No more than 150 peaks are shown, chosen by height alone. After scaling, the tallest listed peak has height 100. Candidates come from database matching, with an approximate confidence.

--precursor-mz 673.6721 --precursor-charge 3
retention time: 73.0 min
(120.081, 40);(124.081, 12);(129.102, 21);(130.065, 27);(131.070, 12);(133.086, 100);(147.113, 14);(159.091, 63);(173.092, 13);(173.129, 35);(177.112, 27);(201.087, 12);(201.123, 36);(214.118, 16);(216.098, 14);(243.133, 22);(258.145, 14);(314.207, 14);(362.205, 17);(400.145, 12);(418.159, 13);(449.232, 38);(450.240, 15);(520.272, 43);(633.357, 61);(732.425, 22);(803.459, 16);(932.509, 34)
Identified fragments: 129.102 y1-18 | 147.113 y1 | 159.091 W immonium | 173.092 y3-17^2 | 201.087 internal EA | 216.098 internal NT | 243.133 internal LE | 258.145 y2-17 | 362.205 y3 | 400.145 b4-18 | 418.159 b4 | 449.232 y4 | 450.240 y4 isotope | 520.272 y5 | 633.357 y6 | 732.425 y7 | 803.459 y8 | 932.509 y9
Likeliest peptide: SDNTLQEWLEAVLASSQK
Confidence in the match: 99%
Calculated monoisotopic mass: 2017.9956 Da | Matched intensity: 58% | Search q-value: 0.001 | From protein: Protein FAM151A (Fam151a, Q8QZW3) | Observed mass: 2017.994 Da | Termini: one end was not made by the enzyme

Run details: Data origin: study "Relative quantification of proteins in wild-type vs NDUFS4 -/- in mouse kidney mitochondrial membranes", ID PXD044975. Organism: Mus musculus. The sample: material: kidney mitochondrial membranes; genotype: Ndufs4 knockout (-/-); health: Leigh syndrome model; time: age 4-5 weeks. The protein sample was treated with trypsin for digestion. Measured on Q Exactive HF (HCD).